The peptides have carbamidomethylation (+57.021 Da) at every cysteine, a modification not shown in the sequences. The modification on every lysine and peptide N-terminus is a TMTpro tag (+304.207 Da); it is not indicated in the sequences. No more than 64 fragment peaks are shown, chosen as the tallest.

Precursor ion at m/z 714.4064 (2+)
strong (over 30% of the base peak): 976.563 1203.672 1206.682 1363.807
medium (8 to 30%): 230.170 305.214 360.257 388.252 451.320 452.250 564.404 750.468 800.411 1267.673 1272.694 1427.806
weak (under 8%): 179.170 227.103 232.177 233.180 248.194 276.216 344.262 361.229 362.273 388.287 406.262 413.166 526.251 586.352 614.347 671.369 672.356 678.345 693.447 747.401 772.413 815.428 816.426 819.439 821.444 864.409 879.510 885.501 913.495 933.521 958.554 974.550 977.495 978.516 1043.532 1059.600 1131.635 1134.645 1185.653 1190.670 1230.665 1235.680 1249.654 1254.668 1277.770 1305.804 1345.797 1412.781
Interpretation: M(ox)PEGEIK - high
Mods: oxidation on M1
Monoisotopic mass: 1426.7987 Da
Mass error: -0.3 ppm
From protein: NADH dehydrogenase [ubiquinone] iron-sulfur protein 2, mitochondrial (NDUFS2, A0A9F2KV97)
Organism: Python bivittatus
Neutral mass: 1426.798 Da
Fragment assignments: 305.214 (cleaved tag), 413.166 (internal PEGE), 451.320 (y1+), 452.250 (b1+), 526.251 (internal PEGEI), 564.404 (y2+), 614.347 (b3-CH4SO+), 671.369 (b4-CH4SO+), 678.345 (b3+), 693.447 (y3+), 750.468 (y4+), 800.411 (b5-CH4SO+), 864.409 (b5+), 879.510 (y5+), 913.495 (b6-CH4SO+), 958.554 (y6-H2O+), 976.563 (y6+), 977.495 (b6+), 1427.806 (precursor+)

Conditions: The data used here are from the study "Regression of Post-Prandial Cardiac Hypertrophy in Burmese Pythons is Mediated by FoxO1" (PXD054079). The analysed material came from Python bivittatus. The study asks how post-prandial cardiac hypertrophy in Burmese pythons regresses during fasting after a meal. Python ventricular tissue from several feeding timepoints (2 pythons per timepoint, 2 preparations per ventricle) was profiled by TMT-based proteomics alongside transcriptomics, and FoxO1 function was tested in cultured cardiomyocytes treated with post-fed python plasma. Sample details: material: heart ventricle tissue; mixed: pooled feeding timepoints (TMT multiplex). The protease here was trypsin. The measurements were made on Q Exactive HF-X. These are deconvoluted peaks, so an ion of higher charge, the precursor included, can appear at its 1+ m/z.